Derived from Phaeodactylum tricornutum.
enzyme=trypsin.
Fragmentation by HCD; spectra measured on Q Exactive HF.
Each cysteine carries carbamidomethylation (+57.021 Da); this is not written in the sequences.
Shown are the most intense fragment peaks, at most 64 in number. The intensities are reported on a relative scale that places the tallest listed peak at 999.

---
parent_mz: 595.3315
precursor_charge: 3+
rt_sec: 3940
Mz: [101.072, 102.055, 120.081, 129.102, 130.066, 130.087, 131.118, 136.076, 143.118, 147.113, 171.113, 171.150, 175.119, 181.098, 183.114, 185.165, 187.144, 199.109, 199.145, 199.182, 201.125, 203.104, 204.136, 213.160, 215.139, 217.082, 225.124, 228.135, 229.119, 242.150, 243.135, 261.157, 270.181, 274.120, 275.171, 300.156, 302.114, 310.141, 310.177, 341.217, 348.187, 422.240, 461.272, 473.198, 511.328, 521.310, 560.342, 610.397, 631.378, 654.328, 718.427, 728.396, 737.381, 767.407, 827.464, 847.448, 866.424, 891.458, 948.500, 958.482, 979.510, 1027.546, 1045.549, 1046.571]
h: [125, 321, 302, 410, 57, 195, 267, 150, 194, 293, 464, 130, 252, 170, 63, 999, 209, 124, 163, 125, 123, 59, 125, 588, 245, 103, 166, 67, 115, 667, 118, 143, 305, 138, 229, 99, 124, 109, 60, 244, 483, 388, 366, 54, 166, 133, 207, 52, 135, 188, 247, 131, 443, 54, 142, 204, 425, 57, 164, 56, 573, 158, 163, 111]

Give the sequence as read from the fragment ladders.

For precursor m/z 595.3315 and charge 3+: neutral mass 1782.973 Da.

y series, read from the C-terminus, beginning at water plus a proton (19.018):
y1 147.113: +128.095 = K
y2 204.136: +57.023 = G
y3 261.157: +57.021 = G
y4 348.187: +87.030 = S
y5 461.272: +113.085 = L/I
y6 560.342: +99.070 = V
y7 631.378: +71.036 = A
y9 847.448: +216.070 = maybe D + T, or E + S; order not shown
y10 948.500: +101.052 = T
y11 1045.549: +97.049 = P
From the end of the y ladder to the whole peptide (MH+): 738.43 = unidentified residues

b ions: N-terminus first, starting mass one proton (1.007):
b2 242.150: +241.143 = maybe L/I + Q; order not shown
b3 341.217: +99.067 = V
b5 511.328: +170.111 = maybe A + V, or G + L/I; order not shown
b6 610.397: +99.069 = V

Joining the ladders at b 610.397 and y 1045.549: 129.04 = E

What the steps support is (241.143 Da)V(170.111 Da)VEPT(216.070 Da)AVLSGGK; they leave the rest open. L = Leu or Ile.

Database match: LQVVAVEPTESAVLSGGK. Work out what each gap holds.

241.143: LQ, 241.143 by calculation
170.111: VA, 170.106 by calculation
216.070: ES, 216.075 by calculation
Total: 1782.973 Da calculated, 1782.973 Da from the precursor.

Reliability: 0.99
Assignments:
- imm(Q), 101.072
- imm(E), 102.055
- y1-18, 129.102
- y1-17, 130.087
- y1, 147.113
- y2, 204.136
- b2-17, 225.124
- b2, 242.150
- y3, 261.157
- int(VVA), 270.181
- int(AVE), 300.156
- b3, 341.217
- y4, 348.187
- y5, 461.272
- b5, 511.328
- y6, 560.342
- b6, 610.397
- y7, 631.378
- y9, 847.448
- y10, 948.500
- y11-18, 1027.546
- y11, 1045.549